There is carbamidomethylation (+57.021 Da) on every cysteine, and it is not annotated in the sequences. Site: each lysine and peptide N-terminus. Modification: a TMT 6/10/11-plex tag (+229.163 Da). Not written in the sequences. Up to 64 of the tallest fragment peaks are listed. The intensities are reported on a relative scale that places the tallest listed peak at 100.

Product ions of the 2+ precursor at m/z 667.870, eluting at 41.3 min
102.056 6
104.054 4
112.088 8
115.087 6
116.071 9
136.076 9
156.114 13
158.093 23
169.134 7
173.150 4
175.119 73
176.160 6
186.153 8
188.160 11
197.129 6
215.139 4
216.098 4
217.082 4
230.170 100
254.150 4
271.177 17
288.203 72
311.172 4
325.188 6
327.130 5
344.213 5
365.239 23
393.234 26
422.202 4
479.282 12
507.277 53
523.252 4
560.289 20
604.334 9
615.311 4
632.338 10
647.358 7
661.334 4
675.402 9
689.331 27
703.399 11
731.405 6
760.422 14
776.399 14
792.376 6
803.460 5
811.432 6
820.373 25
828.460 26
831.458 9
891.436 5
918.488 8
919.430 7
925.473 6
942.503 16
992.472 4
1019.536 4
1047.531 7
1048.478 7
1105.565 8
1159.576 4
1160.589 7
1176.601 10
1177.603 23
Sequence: YNPVGASELR (almost certain, 99%)
PTMs: only the fixed ones
Formula: C56[13C]4H96N15[15N]O18
Intensity explained: 70%
Bond coverage: 9 of 9
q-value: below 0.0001
Observed mass: 1333.725 Da
Order taken from the database: none
Fragment annotation: 175.119 -> y1, 288.203 -> y2, 632.338 -> y6, 731.405 -> y7, 828.460 -> y8, 942.503 -> y9, 393.234 -> b1, 507.277 -> b2, 604.334 -> b3, 703.399 -> b4, 760.422 -> b5, 831.458 -> b6, 918.488 -> b7, 1047.531 -> b8, 158.093 -> y1-NH3, 271.177 -> y2-NH3, 615.311 -> y6-NH3, 811.432 -> y8-NH3, 925.473 -> y9-NH3, 365.239 -> a1, 479.282 -> a2, 675.402 -> a4, 803.460 -> a6, 1019.536 -> a8, 169.134 -> internal-PV-CO, 197.129 -> internal-PV, 216.098 -> internal-GAS, 217.082 -> internal-SE, 254.150 -> internal-PVG, 311.172 -> internal-NPV, 325.188 -> internal-PVGA, 102.056 -> E immonium, 112.088 -> R-NH3 immonium, 136.076 -> Y immonium, 230.170 -> tag ion
Likely interfering peptide: NTDEMVELR/2 at m/z 668.35, with 560.289 -> b3, 647.358 -> y5, 689.331 -> b4, 776.399 -> y6, 820.373 -> b5, 992.472 -> y8, 1048.478 -> b7

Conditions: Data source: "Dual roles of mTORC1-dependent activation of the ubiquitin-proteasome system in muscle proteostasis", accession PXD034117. Source organism: Mus musculus. Sample conditions: material: skeletal muscle. Proteolytic enzyme: trypsin. Spectra were acquired on Q Exactive HF.